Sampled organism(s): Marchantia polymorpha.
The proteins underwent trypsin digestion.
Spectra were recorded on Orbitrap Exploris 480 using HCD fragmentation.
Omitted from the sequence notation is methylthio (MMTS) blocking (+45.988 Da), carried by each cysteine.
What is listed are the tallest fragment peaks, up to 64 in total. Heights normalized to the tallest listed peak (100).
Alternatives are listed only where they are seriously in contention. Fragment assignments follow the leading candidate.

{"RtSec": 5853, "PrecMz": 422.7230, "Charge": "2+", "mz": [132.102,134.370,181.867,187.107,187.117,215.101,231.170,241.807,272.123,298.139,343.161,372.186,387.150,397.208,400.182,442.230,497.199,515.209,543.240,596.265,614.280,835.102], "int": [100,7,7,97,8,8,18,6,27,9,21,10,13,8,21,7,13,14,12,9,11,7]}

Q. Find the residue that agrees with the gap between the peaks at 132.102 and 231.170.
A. The difference is 99.068, which corresponds to valine (V), residue mass 99.068.

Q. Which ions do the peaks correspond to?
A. y1 132.102 | y2 231.170 | b2 215.101 | b3 272.123 | b4 387.150 | b6 543.240 | b7 614.280 | b7-H2O 596.265 | a2 187.107 | internal DVGA 343.161

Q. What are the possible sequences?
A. DVGDVGAVL - almost certain

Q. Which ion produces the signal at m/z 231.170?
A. The annotation at m/z 231.170 is y2, which stands for the last 2 residues (VL), charge 1+.